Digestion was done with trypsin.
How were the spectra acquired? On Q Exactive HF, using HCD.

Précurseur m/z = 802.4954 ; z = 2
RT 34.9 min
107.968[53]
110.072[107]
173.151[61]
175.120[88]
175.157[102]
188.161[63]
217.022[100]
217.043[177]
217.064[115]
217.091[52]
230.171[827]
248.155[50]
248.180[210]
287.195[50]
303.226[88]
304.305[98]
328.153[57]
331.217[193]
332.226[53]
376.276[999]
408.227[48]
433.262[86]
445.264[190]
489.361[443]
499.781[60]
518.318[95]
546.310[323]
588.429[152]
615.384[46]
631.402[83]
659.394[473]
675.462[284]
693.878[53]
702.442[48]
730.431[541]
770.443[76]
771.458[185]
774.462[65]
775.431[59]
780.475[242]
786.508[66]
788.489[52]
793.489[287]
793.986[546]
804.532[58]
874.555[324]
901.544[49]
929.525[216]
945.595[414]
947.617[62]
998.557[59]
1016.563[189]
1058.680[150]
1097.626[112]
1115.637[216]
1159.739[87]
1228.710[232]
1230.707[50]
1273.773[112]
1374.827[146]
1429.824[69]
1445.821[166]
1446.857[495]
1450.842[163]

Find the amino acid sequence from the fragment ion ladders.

The precursor is at m/z 802.4954, its charge is 2+, and its neutral mass is 1602.976 Da.

With water plus a proton (19.018) as the starting point, the y ladder from the C-terminus reads:
y1 376.276: +357.258 = K(+229.16)
y2 489.361: +113.085 = L/I
y3 588.429: +99.068 = V
y4 675.462: +87.033 = S
y6 874.555: +199.093 = a gap that could be A + Q
y7 945.595: +71.040 = A
y8 1058.680: +113.085 = L/I
y9 1159.739: +101.059 = T
y10 1273.773: +114.034 = N
Remaining mass between the last y ion and MH+: 330.21 = T with the terminal +229.16

Take a proton (1.007) as the start and read the b series from the N-terminus:
b1 331.217: +330.210 = T with the terminal +229.16
b2 445.264: +114.047 = N
b3 546.310: +101.046 = T
b4 659.394: +113.084 = L/I
b5 730.431: +71.037 = A
b7 929.525: +199.094 = a gap that could be A + Q
b8 1016.563: +87.038 = S
b9 1115.637: +99.074 = V
b10 1228.710: +113.073 = L/I
From the end of the b ladder to the whole peptide (MH+, less water): 357.26 = K(+229.16)

Sequence with mass gaps: [TMT6plex]-TNTLA[199.094]SVLK[TMT6plex]. L stands for leucine or isoleucine, which have the same mass.

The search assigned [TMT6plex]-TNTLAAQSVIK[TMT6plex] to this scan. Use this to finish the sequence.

AQ accounts for the 199.094 gap (calc. 199.096).
Calculated mass 1602.971 Da; observed 1602.976 Da.

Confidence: 0.99
Ions assigned: [(230.171, "whole tag"), (303.226, "a1"), (331.217, "b1"), (376.276, "y1"), (445.264, "b2"), (489.361, "y2"), (518.318, "a3"), (546.310, "b3"), (588.429, "y3"), (631.402, "a4"), (659.394, "b4"), (675.462, "y4"), (730.431, "b5"), (793.489, "p-H2O++"), (793.986, "p-NH3++"), (874.555, "y6"), (929.525, "b7"), (945.595, "y7"), (998.557, "b8-H2O"), (1016.563, "b8"), (1058.680, "y8"), (1097.626, "b9-H2O"), (1115.637, "b9"), (1159.739, "y9"), (1228.710, "b10"), (1273.773, "y10")]